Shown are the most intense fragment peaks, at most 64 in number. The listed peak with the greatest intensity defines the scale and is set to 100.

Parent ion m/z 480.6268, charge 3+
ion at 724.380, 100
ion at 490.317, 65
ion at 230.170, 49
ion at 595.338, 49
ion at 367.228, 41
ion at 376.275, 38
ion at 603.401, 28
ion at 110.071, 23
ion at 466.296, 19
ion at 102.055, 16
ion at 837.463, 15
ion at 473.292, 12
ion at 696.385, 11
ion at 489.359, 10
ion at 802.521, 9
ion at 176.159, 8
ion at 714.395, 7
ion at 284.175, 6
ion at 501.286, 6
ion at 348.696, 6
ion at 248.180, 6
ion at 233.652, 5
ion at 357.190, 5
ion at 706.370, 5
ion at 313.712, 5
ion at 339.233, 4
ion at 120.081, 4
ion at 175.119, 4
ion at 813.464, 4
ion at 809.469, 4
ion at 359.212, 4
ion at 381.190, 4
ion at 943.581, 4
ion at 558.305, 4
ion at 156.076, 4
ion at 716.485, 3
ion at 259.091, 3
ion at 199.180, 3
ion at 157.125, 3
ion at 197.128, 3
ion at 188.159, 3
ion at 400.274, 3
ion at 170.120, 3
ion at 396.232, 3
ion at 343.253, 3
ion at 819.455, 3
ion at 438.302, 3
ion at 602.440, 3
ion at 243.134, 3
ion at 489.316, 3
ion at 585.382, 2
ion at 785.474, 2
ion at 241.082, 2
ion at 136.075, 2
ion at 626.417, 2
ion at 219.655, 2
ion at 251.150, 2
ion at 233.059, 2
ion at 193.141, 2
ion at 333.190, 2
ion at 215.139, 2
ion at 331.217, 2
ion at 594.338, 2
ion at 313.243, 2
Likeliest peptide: [TMT6plex]-HVEELLNK[TMT6plex] (firm, 99%)
Modified residues: a TMT 6/10/11-plex tag on the N-terminus and a TMT 6/10/11-plex tag on K8
Formula: C59[13C]8H112N14[15N]2O18
Backbone bonds with an ion: 7 of 7
Species: Nematostella vectensis
Precursor neutral mass: 1438.859 Da
Interpreted peaks: 102.055 Imm-E; 110.071 Imm-H; 215.139 internal-EL-CO; 230.170 cleaved tag; 233.652 b2++; 241.082 internal-EE-H2O; 243.134 internal-EL; 259.091 internal-EE; 339.233 a1; 367.228 b1; 376.275 y1; 438.302 a2; 466.296 b2; 473.292 y2-NH3; 490.317 y2; 595.338 b3; 603.401 y3; 696.385 a4; 706.370 b4-H2O; 716.485 y4; 724.380 b4; 809.469 a5; 819.455 b5-H2O; 837.463 b5

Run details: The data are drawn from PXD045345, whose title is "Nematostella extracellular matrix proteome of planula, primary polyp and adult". The analysed material came from Nematostella vectensis. Recorded for this sample: material: decellularized mesoglea (extracellular matrix). For digestion, trypsin was used. Tandem mass spectra were obtained on Q Exactive.